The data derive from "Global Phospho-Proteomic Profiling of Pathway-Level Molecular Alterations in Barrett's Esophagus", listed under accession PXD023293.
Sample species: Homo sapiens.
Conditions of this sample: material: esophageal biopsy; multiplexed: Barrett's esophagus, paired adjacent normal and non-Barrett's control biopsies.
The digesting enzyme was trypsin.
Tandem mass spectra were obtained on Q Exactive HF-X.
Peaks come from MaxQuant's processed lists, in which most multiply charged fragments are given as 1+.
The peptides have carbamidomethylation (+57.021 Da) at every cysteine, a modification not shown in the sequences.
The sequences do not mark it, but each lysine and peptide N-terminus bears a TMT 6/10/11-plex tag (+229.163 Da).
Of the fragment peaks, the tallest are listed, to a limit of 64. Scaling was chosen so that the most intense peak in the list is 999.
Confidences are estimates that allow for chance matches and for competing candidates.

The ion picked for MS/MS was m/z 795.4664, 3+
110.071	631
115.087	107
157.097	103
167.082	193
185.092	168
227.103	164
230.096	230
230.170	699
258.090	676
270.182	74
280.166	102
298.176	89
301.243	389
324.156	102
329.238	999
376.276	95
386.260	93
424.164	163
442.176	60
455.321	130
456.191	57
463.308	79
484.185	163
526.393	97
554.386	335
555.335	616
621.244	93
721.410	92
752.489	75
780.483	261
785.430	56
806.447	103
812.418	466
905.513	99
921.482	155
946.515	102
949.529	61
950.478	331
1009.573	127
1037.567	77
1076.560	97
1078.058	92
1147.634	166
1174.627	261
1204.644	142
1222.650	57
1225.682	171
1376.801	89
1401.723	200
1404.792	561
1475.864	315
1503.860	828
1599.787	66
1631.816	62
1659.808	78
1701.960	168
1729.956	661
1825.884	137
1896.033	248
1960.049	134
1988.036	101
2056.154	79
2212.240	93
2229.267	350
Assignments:
y1	376.276
y7	1225.682
y13	2056.154
b1	329.238
b12	1896.033
a1	301.243
Imm-H	110.071
intact tag	230.170
Proposed peptide: VTSLGKDWHRPCLK (prob. 0.90)
Formula: C99[13C]12H181N26[15N]3O26S | Calculated monoisotopic mass: 2383.3767 Da | Precursor error: +0.3 ppm | Matched intensity: 24% | Cleavages seen: 4 of 13 | Source protein: Cysteine-rich protein 1 (CRIP1, P50238) | Protein positions: 17-30 | Species: Homo sapiens | Precursor neutral mass: 2383.377 Da | Order not fixed by the main ion series: T2-D7, W8-C12